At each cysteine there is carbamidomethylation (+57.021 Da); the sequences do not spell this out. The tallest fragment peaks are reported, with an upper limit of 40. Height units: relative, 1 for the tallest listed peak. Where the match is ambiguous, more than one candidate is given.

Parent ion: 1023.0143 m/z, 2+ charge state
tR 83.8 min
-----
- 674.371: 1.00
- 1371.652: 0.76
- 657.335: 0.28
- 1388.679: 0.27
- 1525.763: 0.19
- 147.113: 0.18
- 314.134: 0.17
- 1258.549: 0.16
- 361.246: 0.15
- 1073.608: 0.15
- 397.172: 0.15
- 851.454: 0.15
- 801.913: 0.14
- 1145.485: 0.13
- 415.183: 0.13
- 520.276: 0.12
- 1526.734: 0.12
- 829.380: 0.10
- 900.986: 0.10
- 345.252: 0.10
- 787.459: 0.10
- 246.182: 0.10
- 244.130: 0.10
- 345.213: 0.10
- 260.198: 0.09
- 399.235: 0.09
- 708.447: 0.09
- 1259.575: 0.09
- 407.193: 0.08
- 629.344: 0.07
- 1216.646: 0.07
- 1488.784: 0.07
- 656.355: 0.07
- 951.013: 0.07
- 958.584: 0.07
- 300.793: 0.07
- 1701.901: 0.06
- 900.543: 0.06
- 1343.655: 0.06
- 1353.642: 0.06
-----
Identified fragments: 147.113: y1, 244.130: b2, 260.198: y2, 314.134: internal PTD, 361.246: y3, 407.193: b3, 415.183: internal PTDT, 520.276: b4, 629.344: a5, 656.355: y6-H2O, 657.335: b5, 674.371: y6, 787.459: y7, 829.380: b7, 900.543: y8, 1145.485: b10, 1216.646: y11, 1258.549: b11, 1343.655: a12, 1353.642: b12-H2O, 1371.652: b12, 1388.679: y13, 1525.763: y14
ID: KDYLHGDNSDIIPTDTIK
Confidence in the match: 99%
Alternative assignments: none in contention
Mods: none; Formula: C89H141N23O32; Calculated monoisotopic mass: 2044.0113 Da; Intensity explained: 72%; Backbone bonds with an ion: 11 of 17; Organism: Rattus norvegicus
Likely also present: LERPVIHIDQTGENVVVK, 2+, precursor 1023.57. Ions: 246.182: y2, 345.252: y3, 399.235: b3, 958.584: b8, 1073.608: b9, 1488.784: b13, 1701.901: b15

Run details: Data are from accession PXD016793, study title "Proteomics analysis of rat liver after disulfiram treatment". Sample organism: Rattus norvegicus. Sample conditions: strain: Sprague-Dawley; material: liver; treatment: disulfiram; dose: 100 mg/kg body weight; medium: standard diet; time: 12 weeks. Digestion was done with trypsin. Recorded with HCD fragmentation (instrument: Q Exactive).